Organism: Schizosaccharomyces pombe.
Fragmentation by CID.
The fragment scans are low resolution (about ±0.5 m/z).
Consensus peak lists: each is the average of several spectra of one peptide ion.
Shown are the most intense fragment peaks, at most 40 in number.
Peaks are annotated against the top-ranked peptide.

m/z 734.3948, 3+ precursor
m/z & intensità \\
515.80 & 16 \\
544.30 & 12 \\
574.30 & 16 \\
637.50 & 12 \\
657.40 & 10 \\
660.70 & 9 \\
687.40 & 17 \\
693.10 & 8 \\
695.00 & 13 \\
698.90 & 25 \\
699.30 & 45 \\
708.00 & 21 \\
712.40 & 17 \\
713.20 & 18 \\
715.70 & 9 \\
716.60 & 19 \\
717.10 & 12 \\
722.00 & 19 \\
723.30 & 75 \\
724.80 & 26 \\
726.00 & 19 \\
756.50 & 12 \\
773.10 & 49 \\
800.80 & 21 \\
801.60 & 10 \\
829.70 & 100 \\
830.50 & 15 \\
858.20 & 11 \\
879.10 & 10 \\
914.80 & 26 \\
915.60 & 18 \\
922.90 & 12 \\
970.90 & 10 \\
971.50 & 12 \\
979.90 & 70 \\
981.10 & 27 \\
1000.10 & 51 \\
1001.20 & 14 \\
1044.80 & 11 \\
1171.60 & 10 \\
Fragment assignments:
574.30 y6
687.40 y7
637.50 y12 2+
695.00 y13 2+
723.30 y14 2+
773.10 y15 2+
829.70 y16 2+
879.10 y17 2+
922.90 y18 2+
1044.80 y20 2+
544.30 b5
657.40 b6
756.50 b7
1171.60 b11
699.30 b13-H2O 2+
515.80 y10 2+ or y15 3+
979.90 y19 2+ or b19 2+
Candidates, best first:
#1 IEDSVIVGDDKPFVLTSAAPK 99%
Mods: none
Theoretical neutral mass: 2200.1627 Da
Intensity explained: 54%
Cleavages seen: 11 of 20